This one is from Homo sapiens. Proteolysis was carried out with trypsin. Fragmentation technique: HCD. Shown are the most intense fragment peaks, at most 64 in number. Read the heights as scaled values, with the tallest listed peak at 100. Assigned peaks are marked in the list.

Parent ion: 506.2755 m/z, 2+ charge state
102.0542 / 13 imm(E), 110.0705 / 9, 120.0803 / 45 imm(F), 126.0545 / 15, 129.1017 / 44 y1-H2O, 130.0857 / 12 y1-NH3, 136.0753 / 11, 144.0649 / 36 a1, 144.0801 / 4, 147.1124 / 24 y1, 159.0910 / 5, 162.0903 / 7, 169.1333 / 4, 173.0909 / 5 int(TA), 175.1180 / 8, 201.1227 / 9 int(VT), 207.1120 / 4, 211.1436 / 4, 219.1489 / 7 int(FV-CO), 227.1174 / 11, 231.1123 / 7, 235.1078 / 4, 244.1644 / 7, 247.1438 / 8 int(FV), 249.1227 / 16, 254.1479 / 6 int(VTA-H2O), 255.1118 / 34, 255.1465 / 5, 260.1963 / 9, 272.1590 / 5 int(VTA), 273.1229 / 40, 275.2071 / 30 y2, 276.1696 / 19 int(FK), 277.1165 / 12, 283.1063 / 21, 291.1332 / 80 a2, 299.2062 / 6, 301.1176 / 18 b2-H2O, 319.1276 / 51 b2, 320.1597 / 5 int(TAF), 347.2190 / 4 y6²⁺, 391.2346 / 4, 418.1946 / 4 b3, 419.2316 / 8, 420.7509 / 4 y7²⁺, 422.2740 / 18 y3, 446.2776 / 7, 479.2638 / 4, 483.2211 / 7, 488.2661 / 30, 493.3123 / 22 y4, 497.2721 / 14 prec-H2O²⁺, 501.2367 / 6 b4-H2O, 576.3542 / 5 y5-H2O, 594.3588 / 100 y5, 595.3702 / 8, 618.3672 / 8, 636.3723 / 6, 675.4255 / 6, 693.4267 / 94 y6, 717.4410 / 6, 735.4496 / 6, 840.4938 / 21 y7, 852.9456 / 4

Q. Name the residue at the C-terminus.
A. That is lysine (K).

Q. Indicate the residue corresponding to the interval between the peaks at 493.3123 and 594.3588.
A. Spacing 101.0465 -> threonine (T), residue mass 101.0477.

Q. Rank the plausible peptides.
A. [Acetyl]-EFVTAFKK (99%)